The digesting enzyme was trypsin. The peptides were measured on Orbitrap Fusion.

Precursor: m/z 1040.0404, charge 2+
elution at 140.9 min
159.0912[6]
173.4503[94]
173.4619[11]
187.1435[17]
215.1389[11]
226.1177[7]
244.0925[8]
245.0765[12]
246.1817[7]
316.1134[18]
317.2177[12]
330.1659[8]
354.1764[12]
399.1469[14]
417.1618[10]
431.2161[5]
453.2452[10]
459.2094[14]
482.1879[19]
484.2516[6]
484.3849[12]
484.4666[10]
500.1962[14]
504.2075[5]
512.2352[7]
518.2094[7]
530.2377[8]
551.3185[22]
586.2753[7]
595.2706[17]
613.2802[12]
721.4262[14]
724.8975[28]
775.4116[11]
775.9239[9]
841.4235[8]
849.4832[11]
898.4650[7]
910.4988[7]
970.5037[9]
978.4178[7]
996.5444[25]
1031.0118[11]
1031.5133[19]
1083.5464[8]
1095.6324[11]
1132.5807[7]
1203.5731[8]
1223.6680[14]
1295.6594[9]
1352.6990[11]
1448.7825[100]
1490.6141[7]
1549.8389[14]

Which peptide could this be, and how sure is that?
TIDEATPQQVFQAVAYAVK (0.99)

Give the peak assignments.
246.1817 -> y(2) | 317.2177 -> y(3) | 551.3185 -> y(5) | 721.4262 -> y(7) | 849.4832 -> y(8) | 996.5444 -> y(9) | 1095.6324 -> y(10) | 1223.6680 -> y(11) | 1448.7825 -> y(13) | 724.8975 -> y(13)++ | 1549.8389 -> y(14) | 775.4116 -> y(14)++ | 215.1389 -> b(2) | 330.1659 -> b(3) | 459.2094 -> b(4) | 530.2377 -> b(5) | 1083.5464 -> b(10) | 512.2352 -> b(5)-H2O | 613.2802 -> b(6)-H2O | 187.1435 -> a(2) | 431.2161 -> a(4) | 1031.5133 -> parent-NH3++ | 226.1177 -> internal PQ | 245.0765 -> internal DE | 316.1134 -> internal DEA | 354.1764 -> internal PQQ | 417.1618 -> internal DEAT | 453.2452 -> internal PQQV

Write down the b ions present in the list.
b2, b3, b4, b5 and b10.

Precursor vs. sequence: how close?
From the calculated m/z, 1040.0415, an error of -1.0 ppm follows.

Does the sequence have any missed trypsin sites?
No missed sites.